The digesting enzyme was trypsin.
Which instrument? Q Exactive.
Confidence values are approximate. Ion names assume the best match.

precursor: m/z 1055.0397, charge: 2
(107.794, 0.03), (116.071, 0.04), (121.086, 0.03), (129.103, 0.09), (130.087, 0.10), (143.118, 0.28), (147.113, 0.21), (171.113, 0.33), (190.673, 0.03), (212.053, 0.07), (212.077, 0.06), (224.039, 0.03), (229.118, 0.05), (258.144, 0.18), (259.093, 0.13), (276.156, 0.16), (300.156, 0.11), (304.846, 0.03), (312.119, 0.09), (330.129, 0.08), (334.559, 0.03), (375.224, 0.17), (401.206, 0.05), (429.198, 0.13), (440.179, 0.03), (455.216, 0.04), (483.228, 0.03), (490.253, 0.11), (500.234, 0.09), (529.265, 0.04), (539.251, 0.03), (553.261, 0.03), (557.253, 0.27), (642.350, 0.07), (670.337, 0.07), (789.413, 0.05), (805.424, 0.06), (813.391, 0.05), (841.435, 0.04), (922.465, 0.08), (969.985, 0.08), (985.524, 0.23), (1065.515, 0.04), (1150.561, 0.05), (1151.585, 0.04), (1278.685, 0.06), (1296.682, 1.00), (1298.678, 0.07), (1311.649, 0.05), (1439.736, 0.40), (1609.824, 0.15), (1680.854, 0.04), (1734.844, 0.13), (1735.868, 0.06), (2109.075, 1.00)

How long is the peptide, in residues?
Peptide length = 19 residues.

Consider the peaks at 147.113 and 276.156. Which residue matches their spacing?
A residue mass of 129.043, that of glutamate (E), matches the observed gap of 129.043.

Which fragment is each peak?
129.103 → y1-H2O+
130.087 → y1-NH3+
143.118 → a2+
147.113 → y1+
171.113 → b2+
229.118 → int(VE)
258.144 → y2-H2O+
259.093 → int(EE)
276.156 → y2+
300.156 → b3+
312.119 → int(EEA-H2O)
330.129 → int(EEA)
375.224 → y3+
401.206 → a4+
429.198 → b4+
455.216 → int(E[Methyl]PVD)
490.253 → y4+
500.234 → b5+
539.251 → b6-H2O+
557.253 → b6+
670.337 → b7+
805.424 → y14++
813.391 → b8+
969.985 → y17++
985.524 → y8+
1278.685 → y11-H2O+
1296.682 → y11+
1439.736 → y12+
1609.824 → y14+
1680.854 → y15+
1734.844 → b16+
2109.075 → parent+

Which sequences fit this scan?
AVEEAGIE[Methyl]PVDRPEIDVEK - good, 90%

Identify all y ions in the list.
y1, y2, y3, y4, y8, y11, y12, y14, y15 and y17.

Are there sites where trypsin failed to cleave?
Count: 0.